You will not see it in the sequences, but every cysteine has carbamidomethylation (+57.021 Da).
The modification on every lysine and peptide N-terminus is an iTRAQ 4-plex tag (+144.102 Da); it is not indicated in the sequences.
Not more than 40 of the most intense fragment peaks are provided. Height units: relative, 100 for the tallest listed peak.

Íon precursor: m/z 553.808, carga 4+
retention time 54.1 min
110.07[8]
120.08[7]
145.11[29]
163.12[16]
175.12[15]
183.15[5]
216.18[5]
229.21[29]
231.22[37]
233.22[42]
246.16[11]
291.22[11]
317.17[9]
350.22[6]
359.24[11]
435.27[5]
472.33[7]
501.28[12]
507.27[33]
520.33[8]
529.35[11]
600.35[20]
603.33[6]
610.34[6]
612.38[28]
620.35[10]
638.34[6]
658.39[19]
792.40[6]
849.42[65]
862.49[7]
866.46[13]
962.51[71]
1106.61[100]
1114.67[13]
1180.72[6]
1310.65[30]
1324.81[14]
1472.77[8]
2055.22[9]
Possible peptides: unknown
Measured neutral mass: 2211.203 Da

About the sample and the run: Species: Neisseria gonorrhoeae. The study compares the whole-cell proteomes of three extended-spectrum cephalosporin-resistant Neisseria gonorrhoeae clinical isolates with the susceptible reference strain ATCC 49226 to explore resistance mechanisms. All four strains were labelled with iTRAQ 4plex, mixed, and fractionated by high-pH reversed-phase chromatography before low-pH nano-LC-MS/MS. Digestion: trypsin. Spectra from Q Exactive.